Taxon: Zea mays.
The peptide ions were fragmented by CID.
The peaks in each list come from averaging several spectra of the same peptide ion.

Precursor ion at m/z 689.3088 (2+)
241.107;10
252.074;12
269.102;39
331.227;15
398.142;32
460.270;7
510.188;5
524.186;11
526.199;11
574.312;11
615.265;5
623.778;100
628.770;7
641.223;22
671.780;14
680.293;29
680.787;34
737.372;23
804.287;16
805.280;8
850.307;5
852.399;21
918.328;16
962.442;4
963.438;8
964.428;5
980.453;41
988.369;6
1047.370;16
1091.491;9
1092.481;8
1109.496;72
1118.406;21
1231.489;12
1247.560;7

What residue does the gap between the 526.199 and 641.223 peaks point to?
Gap of 115.024 observed, consistent with residue mass 115.027 for aspartate (D).

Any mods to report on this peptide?
No, none.

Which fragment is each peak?
623.778,y10(2+)
1109.496,y9
980.453,y8
269.102,b2
680.787,prec-NH3(2+)
398.142,b3
680.293,prec-H2O(2+)
737.372,y6
641.223,b5
1118.406,b9
852.399,y7
804.287,b6
918.328,b7
1047.370,b8
331.227,y3
1231.489,b10
526.199,b4
574.312,y5
524.186,b8(2+)
241.107,a2
1091.491,y9-H2O
963.438,y8-NH3
805.280,b6 isotope
1092.481,y9-NH3
460.270,y4
615.265,y10-NH3(2+)
510.188,internal HEQD
964.428,y8-NH3 isotope
962.442,y8-H2O

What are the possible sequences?
MHEQDYNEALK [very high, 99%]

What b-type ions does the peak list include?
b2, b3, b4, b5, b6, b7, b8, b9 and b10.

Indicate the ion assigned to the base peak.
That peak, m/z 623.778, is y10(2+): the last 10 residues (HEQDYNEALK), charge 2+.

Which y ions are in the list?
y3, y4, y5, y6, y7, y8, y9 and y10.

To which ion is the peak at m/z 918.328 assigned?
The annotation at m/z 918.328 is b7, which stands for the first 7 residues (MHEQDYN), charge 1+.